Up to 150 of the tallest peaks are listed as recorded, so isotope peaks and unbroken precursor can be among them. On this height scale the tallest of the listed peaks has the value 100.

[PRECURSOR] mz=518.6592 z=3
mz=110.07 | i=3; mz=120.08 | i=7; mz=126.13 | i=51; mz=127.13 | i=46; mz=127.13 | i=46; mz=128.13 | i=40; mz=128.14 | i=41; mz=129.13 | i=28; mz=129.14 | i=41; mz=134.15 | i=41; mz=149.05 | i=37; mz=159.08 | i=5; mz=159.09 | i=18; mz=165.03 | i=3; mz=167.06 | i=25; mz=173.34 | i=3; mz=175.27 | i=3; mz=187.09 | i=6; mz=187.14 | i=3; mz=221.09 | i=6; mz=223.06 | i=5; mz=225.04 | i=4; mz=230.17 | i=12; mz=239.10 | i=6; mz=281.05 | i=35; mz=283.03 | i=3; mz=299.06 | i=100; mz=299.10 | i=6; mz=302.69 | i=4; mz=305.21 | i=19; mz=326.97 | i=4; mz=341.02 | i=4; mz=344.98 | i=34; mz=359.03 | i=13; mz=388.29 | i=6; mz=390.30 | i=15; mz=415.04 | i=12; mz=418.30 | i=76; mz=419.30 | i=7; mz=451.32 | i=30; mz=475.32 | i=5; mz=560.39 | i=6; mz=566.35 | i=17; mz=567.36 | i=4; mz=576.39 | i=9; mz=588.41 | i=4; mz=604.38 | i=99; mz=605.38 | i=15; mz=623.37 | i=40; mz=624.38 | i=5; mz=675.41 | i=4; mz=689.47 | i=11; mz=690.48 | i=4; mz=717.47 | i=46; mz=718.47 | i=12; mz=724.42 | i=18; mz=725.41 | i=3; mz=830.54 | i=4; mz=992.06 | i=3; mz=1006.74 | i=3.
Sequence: [TMTpro]-IWILTGDK[TMTpro]
Reliability: confident
Competing matches: none in contention
Bond coverage: 7 of 7; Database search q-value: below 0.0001
Assignments:
451.32 → y1+
566.35 → y2+
623.37 → y3+
724.42 → y4+
418.30 → b1+
604.38 → b2+
717.47 → b3+
830.54 → b4+
390.30 → a1+
576.39 → a2+
689.47 → a3+
159.08 → int TG
159.09 → Imm-W
305.21 → whole tag
126.13 → reporter ion
127.13 → reporter ion
127.13 → reporter ion
128.13 → reporter ion
128.14 → reporter ion
129.13 → reporter ion
129.14 → reporter ion
134.15 → reporter ion
419.30 → b1+ isotope
605.38 → b2+ isotope
624.38 → y3+ isotope
690.48 → a3+ isotope
718.47 → b3+ isotope

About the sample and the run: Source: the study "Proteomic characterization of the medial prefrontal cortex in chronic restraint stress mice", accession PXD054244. Sampled organism(s): Mus musculus. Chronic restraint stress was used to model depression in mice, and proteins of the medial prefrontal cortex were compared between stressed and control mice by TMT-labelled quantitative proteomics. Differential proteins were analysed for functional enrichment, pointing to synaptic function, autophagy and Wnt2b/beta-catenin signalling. Conditions of this sample: material: medial prefrontal cortex. Protease for the digest: trypsin. Acquisition instrument: Orbitrap Fusion Lumos.